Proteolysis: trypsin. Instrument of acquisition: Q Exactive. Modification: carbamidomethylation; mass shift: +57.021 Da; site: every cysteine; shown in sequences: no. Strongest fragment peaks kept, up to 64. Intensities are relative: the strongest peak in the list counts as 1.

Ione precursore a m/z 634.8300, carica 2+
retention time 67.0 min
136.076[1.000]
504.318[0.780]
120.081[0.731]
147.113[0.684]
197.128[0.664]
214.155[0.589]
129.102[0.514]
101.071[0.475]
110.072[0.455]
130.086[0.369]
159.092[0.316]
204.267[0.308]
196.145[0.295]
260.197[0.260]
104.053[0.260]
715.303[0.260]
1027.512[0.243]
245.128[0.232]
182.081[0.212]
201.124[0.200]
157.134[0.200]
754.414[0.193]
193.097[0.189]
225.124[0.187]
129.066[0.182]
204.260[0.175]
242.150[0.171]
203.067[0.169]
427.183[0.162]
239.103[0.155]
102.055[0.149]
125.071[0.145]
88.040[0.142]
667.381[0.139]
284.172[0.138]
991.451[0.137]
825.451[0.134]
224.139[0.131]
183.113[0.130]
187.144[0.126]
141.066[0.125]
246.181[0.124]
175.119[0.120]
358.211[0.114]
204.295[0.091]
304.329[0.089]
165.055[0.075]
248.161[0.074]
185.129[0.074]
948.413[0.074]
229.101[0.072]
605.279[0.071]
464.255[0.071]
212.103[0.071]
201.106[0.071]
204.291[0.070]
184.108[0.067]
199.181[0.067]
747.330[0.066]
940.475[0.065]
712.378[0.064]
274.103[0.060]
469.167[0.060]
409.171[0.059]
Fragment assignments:
imm D 88.040
a1+ 101.071
imm F 120.081
y1-H2O+ 129.102
y1-NH3+ 130.086
imm Y 136.076
y1+ 147.113
int(LS-H2O) 183.113
int(LS) 201.124
int(SD) 203.067
a2+ 214.155
b2-H2O+ 224.139
b2-NH3+ 225.124
b2+ 242.150
int(PF) 245.128
y2+ 260.197
int(SDA) 274.103
int(PFI) 358.211
b4-NH3+ 427.183
y4+ 504.318
y5+ 667.381
b7-H2O+ 747.330
y6+ 754.414
y7+ 825.451
y8+ 940.475
b9-H2O+ 991.451
y9+ 1027.512
Peptide call: QLSDASYPFIK
Confidence: 50%
Other candidates: QLSDASYPFLK, probability 50%
These differ only by I and L, which have the same mass.